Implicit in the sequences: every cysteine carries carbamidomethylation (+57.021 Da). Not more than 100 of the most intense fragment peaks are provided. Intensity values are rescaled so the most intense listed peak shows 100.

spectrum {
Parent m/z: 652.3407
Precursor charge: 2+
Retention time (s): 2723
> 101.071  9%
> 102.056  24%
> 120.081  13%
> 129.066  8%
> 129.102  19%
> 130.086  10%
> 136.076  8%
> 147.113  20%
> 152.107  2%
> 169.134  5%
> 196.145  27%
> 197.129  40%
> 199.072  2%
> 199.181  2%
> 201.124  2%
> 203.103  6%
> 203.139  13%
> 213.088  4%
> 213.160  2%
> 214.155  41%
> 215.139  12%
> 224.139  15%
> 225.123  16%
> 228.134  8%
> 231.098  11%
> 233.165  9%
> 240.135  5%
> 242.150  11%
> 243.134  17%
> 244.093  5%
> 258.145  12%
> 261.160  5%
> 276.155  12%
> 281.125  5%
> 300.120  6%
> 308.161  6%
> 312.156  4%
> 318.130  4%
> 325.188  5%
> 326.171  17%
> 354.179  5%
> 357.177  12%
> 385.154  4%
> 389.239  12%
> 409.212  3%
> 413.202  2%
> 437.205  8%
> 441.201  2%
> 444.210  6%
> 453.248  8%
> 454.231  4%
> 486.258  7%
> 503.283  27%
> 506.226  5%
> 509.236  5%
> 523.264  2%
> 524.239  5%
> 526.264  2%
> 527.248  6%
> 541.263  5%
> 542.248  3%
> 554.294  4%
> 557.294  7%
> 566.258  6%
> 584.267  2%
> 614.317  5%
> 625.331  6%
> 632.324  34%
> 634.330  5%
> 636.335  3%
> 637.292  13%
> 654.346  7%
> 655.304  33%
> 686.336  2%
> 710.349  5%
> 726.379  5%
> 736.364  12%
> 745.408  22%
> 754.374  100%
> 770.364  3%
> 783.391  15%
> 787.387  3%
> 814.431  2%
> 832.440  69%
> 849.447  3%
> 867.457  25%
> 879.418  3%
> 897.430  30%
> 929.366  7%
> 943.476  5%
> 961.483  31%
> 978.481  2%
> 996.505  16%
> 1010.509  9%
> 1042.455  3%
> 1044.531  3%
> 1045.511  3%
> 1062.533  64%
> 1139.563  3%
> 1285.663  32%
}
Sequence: QLTESLENLEK [0.99]
Modifications: none
Formula: C55H94N14O22
Matched intensity: 60%
Cleavages seen: 9 of 10
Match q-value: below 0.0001
Source protein: Chromosome partition protein Smc (smc, A0A0B7GWL8)
Residues: 629-639
Measured neutral mass: 1302.667 Da
Order not shown by the fragments: Q1-L2
What each peak is: 147.113 y1, 276.155 y2, 389.239 y3, 503.283 y4, 632.324 y5, 745.408 y6, 832.440 y7, 961.483 y8, 1062.533 y9, 242.150 b2, 129.102 y1-H2O, 130.086 y1-NH3, 258.145 y2-H2O, 486.258 y4-NH3, 614.317 y5-H2O, 814.431 y7-H2O, 943.476 y8-H2O, 1045.511 y9-NH3, 224.139 b2-H2O, 225.123 b2-NH3, 325.188 b3-H2O, 326.171 b3-NH3, 454.231 b4-H2O, 541.263 b5-H2O, 542.248 b5-NH3, 654.346 b6-H2O, 783.391 b7-H2O, 897.430 b8-H2O, 1010.509 b9-H2O, 1139.563 b10-H2O, 101.071 a1, 214.155 a2, 197.129 int(LT-H2O), 201.124 int(SL), 203.103 int(TE-CO), 213.088 int(TE-H2O), 215.139 int(LT), 228.134 int(NL), 231.098 int(TE), 243.134 int(LE), 244.093 int(EN), 300.120 int(TES-H2O), 318.130 int(TES), 357.177 int(LEN), 444.210 int(SLEN), 102.056 immonium E

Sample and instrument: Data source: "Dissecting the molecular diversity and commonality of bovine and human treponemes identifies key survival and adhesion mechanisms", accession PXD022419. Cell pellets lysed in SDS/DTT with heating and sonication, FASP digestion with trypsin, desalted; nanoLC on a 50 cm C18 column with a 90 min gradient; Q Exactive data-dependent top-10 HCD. Sample details: organism: Treponema phagedenis; material: cell pellet. Protease: trypsin. Analysis was carried out on Q Exactive.